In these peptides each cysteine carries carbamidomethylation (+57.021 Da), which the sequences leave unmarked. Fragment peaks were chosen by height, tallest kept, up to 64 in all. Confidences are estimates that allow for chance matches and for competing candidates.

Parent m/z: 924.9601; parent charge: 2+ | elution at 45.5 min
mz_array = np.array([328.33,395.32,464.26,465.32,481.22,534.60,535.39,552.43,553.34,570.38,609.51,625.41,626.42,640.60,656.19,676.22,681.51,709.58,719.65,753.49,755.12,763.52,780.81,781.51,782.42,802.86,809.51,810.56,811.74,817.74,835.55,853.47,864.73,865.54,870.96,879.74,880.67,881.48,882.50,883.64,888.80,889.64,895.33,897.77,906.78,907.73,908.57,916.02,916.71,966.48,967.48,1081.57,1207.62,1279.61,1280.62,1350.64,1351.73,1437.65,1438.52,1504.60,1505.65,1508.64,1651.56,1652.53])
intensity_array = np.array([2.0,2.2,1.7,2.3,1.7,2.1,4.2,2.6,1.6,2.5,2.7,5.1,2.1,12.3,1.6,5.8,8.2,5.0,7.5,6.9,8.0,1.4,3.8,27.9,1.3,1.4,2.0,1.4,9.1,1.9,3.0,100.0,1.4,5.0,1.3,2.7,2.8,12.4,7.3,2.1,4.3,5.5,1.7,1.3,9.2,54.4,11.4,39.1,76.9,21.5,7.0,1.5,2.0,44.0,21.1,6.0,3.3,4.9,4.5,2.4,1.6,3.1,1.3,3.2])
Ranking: {"QVLASAPTDNNLCHFR(+6.02)": "secure, 99%"}
Elemental formula: C72[13C]6H123N25O25S
Theoretical neutral mass: 1847.9044 Da
Precursor error: +0.7 ppm
Explained intensity: 35%
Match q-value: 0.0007
From protein: Pyrroline-5-carboxylate reductase 3 (Pycr3, Q9DCC4)
Protein's organism: Mus musculus
Precursor neutral mass: 1847.906 Da
Assigned peaks: 328.33 = y2, 465.32 = y3, 625.41 = y4, 966.48 = y7, 1279.61 = y10, 640.60 = y10++, 1350.64 = y11, 1437.65 = y12, 1508.64 = y13, 755.12 = y13++, 811.74 = y14++, 570.38 = b6, 395.32 = b4-NH3, 552.43 = b6-H2O, 865.54 = b9-H2O, 1207.62 = b12-NH3, 1504.60 = b14-NH3, 916.02 = p-H2O++, 626.42 = y4 isotope, 967.48 = y7 isotope, 1280.62 = y10 isotope, 1351.73 = y11 isotope, 1438.52 = y12 isotope, 1505.65 = b14-NH3 isotope

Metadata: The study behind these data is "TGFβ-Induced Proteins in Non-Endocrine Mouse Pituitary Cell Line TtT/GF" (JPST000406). Sample from Mus musculus. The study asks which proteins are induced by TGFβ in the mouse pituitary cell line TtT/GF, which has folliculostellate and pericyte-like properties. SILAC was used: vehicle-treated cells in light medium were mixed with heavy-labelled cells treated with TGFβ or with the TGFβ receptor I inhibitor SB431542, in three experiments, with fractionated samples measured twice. Experimental condition: strain: TtT/GF; material: cultured cells; silac mix: vehicle (light) and SB431542 TGFβ receptor I inhibitor (heavy); fraction: fraction 15. Proteins were subjected to digestion with trypsin. These spectra were measured on LTQ Orbitrap. The fragment scans are low resolution (about ±0.5 m/z).